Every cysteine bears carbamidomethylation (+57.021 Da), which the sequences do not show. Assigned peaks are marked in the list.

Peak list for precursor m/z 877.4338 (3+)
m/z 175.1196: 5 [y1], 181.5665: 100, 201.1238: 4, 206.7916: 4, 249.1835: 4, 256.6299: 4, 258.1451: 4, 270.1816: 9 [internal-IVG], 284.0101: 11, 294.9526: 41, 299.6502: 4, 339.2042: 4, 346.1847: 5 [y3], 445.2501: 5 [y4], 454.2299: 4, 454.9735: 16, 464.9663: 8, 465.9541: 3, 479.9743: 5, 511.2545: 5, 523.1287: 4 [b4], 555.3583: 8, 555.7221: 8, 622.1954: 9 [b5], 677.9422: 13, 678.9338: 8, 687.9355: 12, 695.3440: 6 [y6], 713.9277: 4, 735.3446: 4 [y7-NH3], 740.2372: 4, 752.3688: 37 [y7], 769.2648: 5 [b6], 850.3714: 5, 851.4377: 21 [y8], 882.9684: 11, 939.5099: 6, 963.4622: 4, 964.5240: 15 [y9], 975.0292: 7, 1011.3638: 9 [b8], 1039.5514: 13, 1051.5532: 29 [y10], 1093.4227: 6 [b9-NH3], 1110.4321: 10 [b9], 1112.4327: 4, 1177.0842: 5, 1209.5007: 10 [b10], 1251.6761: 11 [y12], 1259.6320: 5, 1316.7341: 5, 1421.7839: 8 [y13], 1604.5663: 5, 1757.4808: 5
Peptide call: CCSDVFNQVVK(ac)SISIVGSYVGNR - near certain, 99%
PTMs: acetylation on K11; Molecular formula: C112H180N32O37S2; Precursor mass error: +6.3 ppm; Share of listed intensity explained: 37%; Backbone bonds with an ion: 15 of 22; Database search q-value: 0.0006; Protein: Alcohol dehydrogenase 1 (ADH1, P00330); Observed mass: 2629.280 Da; Order not shown by the fragments: C1-D4, N7-Q8, S12-I13, S18-Y19, G21-N22

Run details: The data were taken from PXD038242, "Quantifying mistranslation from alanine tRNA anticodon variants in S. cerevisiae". Organism: Saccharomyces cerevisiae. Sample details: material: cells; medium: medium lacking leucine and uracil. Peptides were generated by digestion with trypsin. For these measurements the instrument was Orbitrap Eclipse and fragmentation was done by HCD.